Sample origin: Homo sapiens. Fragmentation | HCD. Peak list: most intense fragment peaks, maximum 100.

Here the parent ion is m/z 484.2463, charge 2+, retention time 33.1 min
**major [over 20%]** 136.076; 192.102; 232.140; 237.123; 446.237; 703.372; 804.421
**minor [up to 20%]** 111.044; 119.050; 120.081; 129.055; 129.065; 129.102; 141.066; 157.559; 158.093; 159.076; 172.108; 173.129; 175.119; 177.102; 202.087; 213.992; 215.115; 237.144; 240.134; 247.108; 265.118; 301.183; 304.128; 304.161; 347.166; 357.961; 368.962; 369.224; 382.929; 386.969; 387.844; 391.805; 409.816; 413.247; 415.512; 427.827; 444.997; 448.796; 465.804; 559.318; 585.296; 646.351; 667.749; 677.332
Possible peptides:
1. YTGSLVDGR (99%)
Calculated monoisotopic mass: 966.4771 Da | Error: +1.0 ppm | Intensity explained: 65% | Bonds covered: 8 of 8 | Protein match: Peptidyl-prolyl cis-trans isomerase FKBP11 (FKBP11, Q9NYL4) | Location: 64-72
Interpreted peaks: 175.12 (y1) | 232.14 (y2) | 347.17 (y3) | 446.24 (y4) | 559.32 (y5) | 646.35 (y6) | 703.37 (y7) | 804.42 (y8) | 265.12 (b2) | 158.09 (y1-NH3) | 215.12 (y2-NH3) | 247.11 (b2-H2O) | 304.13 (b3-H2O) | 237.12 (a2) | 141.07 (internal TG-H2O) | 159.08 (internal TG) | 136.08 (Imm-Y)